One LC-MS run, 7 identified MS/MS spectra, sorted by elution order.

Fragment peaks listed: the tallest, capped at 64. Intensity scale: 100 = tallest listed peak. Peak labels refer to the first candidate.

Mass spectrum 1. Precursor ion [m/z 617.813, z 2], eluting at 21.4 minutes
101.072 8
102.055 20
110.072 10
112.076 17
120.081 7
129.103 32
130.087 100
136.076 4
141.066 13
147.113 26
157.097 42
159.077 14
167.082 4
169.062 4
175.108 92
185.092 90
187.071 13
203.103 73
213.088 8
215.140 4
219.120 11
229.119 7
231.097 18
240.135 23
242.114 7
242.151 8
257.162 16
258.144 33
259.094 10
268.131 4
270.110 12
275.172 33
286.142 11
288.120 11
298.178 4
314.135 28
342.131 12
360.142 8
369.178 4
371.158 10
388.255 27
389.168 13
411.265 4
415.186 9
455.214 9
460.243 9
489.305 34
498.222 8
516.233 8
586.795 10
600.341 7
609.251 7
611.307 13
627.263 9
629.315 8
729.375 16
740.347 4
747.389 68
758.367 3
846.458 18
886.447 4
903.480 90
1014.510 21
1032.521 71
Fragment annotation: Q immonium 101.072, E immonium 102.055, y1-H2O+ 129.103, y1-NH3+ 130.087, y1+ 147.113, internal GV 157.097, internal EG-CO 159.077, internal EG-H2O 169.062, a2+ 175.108, b2-H2O+ 185.092, internal EG 187.071, b2+ 203.103, internal TE-H2O 213.088, internal TL 215.140, internal VE 229.119, internal TE 231.097, internal LQ 242.151, y2-H2O+ 257.162, y2-NH3+ 258.144, internal EE 259.094, internal EGV-H2O 268.131, internal TEG-H2O 270.110, y2+ 275.172, internal EGV 286.142, internal TEG 288.120, b3-H2O+ 314.135, internal EET-H2O 342.131, internal EET 360.142, b4-H2O+ 371.158, y3+ 388.255, b4+ 389.168, internal EGVE 415.186, y4+ 489.305, y5-H2O+ 600.341, y6-H2O+ 729.375, y6+ 747.389, y7+ 846.458, y8-NH3+ 886.447, y8+ 903.480, y9-H2O+ 1014.510, y9+ 1032.521
Sequences that fit: {"TTEGVEETLQK": "99%"}
PTMs: none
Monoisotopic mass: 1233.6089 Da
Matched intensity: 85%
Residues whose order the peaks leave open: none

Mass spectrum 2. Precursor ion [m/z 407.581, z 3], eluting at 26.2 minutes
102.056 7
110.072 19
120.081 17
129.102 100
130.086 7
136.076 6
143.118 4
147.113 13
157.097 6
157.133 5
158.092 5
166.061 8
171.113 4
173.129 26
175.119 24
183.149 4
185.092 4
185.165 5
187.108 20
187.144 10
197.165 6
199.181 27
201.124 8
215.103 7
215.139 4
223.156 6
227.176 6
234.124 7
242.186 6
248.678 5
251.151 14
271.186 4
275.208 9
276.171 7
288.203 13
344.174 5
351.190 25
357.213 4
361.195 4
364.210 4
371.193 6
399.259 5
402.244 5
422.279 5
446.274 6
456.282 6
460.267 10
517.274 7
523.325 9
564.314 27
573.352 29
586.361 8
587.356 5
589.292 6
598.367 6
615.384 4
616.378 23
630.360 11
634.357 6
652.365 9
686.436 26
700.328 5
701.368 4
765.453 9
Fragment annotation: E immonium 102.056, F immonium 120.081, y1-H2O+ 129.102, y1-NH3+ 130.086, y1+ 147.113, b2+ 242.186, y2+ 275.208, b3+ 357.213, y3+ 422.279, b4+ 456.282, y4+ 523.325, y5-H2O+ 634.357, y5+ 652.365, y6+ 765.453
Sequences that fit: {"LKDVLETFKK": "90%"}
PTMs: none
Monoisotopic mass: 1219.7176 Da
Matched intensity: 30%
Residues whose order the peaks leave open: L1-K2

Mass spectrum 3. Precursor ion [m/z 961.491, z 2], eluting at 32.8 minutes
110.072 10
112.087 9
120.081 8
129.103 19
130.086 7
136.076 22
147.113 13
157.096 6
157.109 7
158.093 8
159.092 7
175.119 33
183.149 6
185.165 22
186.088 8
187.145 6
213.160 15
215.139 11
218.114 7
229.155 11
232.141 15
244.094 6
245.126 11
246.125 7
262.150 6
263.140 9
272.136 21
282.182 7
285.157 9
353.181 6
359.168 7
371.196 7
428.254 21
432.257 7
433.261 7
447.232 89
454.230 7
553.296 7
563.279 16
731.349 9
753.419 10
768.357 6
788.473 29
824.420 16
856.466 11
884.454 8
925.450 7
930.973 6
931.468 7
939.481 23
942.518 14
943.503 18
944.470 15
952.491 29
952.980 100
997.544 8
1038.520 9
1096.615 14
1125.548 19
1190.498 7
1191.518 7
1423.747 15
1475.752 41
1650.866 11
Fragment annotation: R-NH3 immonium 112.087, Y immonium 136.076, y1-H2O+ 157.109, y1-NH3+ 158.093, y1+ 175.119, internal VL-CO 185.165, internal GQ 186.088, internal TL-CO 187.145, internal VL 213.160, internal TL 215.139, y2-NH3+ 245.126, y2+ 262.150, b2+ 272.136, y3-NH3+ 359.168, internal TLNV 428.254, y4+ 447.232, b7-NH3+ 768.357, a8+ 856.466, b8+ 884.454, y8+ 925.450, parent-H2O++ 952.491, parent-NH3++ 952.980, b9+ 997.544, y9+ 1038.520, b10+ 1096.615, b13+ 1475.752, y15+ 1650.866
Sequences that fit: {"RDGQTLNVLVTYDANSR": "90%"}
PTMs: none
Monoisotopic mass: 1920.9654 Da
Matched intensity: 57%
Residues whose order the peaks leave open: R1-D2, G3-V8, T11-D13, A14-N15

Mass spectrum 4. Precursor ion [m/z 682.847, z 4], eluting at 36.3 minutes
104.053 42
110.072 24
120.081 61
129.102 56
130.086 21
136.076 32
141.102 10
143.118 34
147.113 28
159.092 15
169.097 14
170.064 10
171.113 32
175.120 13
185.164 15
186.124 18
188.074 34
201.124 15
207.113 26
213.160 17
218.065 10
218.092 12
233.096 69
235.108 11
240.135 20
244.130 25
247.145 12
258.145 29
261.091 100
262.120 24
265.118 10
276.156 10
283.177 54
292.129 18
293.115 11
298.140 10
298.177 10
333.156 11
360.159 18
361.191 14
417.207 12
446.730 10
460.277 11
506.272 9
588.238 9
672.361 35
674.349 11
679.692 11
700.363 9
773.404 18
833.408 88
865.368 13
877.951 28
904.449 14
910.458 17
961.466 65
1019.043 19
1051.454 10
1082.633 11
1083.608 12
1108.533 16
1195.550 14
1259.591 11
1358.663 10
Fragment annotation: M immonium 104.053, H immonium 110.072, F immonium 120.081, y1-H2O+ 129.102, y1-NH3+ 130.086, Y immonium 136.076, internal AP-CO 141.102, y1+ 147.113, internal AP 169.097, internal GK 186.124, internal TV 201.124, internal YA-CO 207.113, a2+ 233.096, internal YA 235.108, internal VF 247.145, y2-H2O+ 258.145, b2+ 261.091, internal FN 262.120, y2+ 276.156, internal PGK 283.177, internal PTV 298.177, internal FNA 333.156, b3+ 360.159, y8-H2O++ 446.730, y4+ 460.277, y6+ 672.361, y19+++ 679.692, y7+ 773.404, y16++ 877.951, y8+ 910.458, y19++ 1019.043, y11+ 1259.591, y12+ 1358.663
Sequences that fit: {"MEVFNAPGKPTVVVDYAHTPDALEK": "99%"}
PTMs: none
Monoisotopic mass: 2727.3578 Da
Matched intensity: 59%
Residues whose order the peaks leave open: M1-E2, F4-A6, P7-K9, P10-V13, D15-A17, P20-D21, A22-L23
Further peaks fit a co-eluting peptide: GLSFGAPTEMEVK [z=2] - b2+ 171.113, y7+ 833.408, y8+ 904.449, y9+ 961.466, y10+ 1108.533

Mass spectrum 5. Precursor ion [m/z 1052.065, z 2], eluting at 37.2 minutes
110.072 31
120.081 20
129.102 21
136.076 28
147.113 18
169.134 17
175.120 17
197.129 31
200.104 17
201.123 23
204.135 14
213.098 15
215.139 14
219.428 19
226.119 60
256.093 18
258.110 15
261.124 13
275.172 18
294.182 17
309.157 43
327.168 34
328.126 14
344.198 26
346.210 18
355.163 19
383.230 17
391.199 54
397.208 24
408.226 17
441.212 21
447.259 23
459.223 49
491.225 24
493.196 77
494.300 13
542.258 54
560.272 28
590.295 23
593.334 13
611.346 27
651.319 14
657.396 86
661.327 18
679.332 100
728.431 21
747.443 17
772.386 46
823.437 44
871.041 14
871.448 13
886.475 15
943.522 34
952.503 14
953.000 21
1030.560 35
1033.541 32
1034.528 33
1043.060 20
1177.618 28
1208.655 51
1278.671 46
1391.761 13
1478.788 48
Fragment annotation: F immonium 120.081, y1-H2O+ 129.102, y1+ 147.113, b2+ 200.104, y2+ 204.135, y3+ 275.172, internal PQT-H2O 309.157, internal PQT 327.168, y4+ 346.210, internal APIT 383.230, y5+ 447.259, y7+ 657.396, y8+ 728.431, y11+ 943.522, y20++ 952.503, y20++ 13C 953.000, y12+ 1030.560, parent-H2O++ 1043.060, y13+ 1177.618, y14+ 1278.671, y15+ 1391.761, y16+ 1478.788
Sequences that fit: {"QAPQTVSLTFSGSAAPITAAGK": "99%"}
PTMs: none
Monoisotopic mass: 2102.1008 Da
Matched intensity: 34%
Residues whose order the peaks leave open: Q1-A2, P3-V6, G12-A14, P16-I17

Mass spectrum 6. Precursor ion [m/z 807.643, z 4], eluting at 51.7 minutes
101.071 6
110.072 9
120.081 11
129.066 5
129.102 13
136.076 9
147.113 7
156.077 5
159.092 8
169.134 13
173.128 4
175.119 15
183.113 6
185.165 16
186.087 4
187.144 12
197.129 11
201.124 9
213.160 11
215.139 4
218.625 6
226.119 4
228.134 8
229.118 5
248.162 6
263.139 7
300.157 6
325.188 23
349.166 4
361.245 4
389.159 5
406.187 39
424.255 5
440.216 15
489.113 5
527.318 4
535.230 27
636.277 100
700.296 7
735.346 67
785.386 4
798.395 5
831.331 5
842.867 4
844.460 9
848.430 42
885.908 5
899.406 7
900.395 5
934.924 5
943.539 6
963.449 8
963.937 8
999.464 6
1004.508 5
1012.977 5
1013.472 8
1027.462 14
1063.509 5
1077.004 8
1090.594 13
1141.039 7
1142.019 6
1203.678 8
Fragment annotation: a2+ 101.071, H immonium 110.072, F immonium 120.081, b2+ 129.066, W immonium 159.092, internal VP-CO 169.134, internal VT-CO 173.128, y1+ 175.119, internal VT-H2O 183.113, internal VL-CO 185.165, internal GAG 186.087, internal VP 197.129, internal VT 201.124, internal VL 213.160, b3+ 228.134, b4+ 325.188, y2+ 349.166, y3-NH3+ 389.159, y3+ 406.187, b5+ 424.255, internal PVQD 440.216, y4+ 535.230, y5+ 636.277, internal PVQDME 700.296, y6+ 735.346, y7+ 848.430, b18++ 1012.977, b18++ 13C 1013.472, b20++ 1077.004, b22++ 1141.039
Sequences that fit: {"AGVPVQDMEMWQFHPTGIAGAGVLVTEGC(pam)R": "99%"}
PTMs: propionamide on C29
Monoisotopic mass: 3226.5362 Da
Matched intensity: 69%
Residues whose order the peaks leave open: A1-G2, Q6-I18, A19-G20, A21-G22

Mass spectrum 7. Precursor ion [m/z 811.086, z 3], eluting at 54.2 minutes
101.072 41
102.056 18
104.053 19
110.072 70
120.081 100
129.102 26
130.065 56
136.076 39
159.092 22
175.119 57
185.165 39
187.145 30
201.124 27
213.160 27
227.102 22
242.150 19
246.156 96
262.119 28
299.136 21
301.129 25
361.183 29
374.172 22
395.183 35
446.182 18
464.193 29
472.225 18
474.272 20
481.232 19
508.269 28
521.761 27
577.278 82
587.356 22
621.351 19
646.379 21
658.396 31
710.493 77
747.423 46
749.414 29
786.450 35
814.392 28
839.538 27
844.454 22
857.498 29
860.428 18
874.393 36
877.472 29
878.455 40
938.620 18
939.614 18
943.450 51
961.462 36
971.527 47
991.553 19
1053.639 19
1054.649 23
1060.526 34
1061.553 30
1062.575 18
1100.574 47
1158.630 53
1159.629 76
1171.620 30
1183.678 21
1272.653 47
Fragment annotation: Q immonium 101.072, E immonium 102.056, H immonium 110.072, Y immonium 136.076, W immonium 159.092, y1+ 175.119, internal TV 201.124, y2+ 246.156, b2+ 301.129, y3+ 361.183, b3-H2O+ 446.182, b3+ 464.193, b7-H2O++ 472.225, y4+ 474.272, b7++ 481.232, b8-H2O++ 521.761, b4+ 577.278, y5+ 587.356, y6+ 658.396, y7+ 786.450, b14-H2O++ 814.392, y8+ 857.498, b7-H2O+ 943.450, b7+ 961.462, y9+ 971.527, b8+ 1060.526, y10+ 1100.574, y11+ 1171.620, y12+ 1272.653
Sequences that fit: {"HYYIPWTVVTAENAQALLDAR": "99%"}
PTMs: none
Monoisotopic mass: 2430.2332 Da
Matched intensity: 49%
Residues whose order the peaks leave open: H1-Y2, P5-T7

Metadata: Proteolysis: trypsin. The instrument in this experiment was Q Exactive.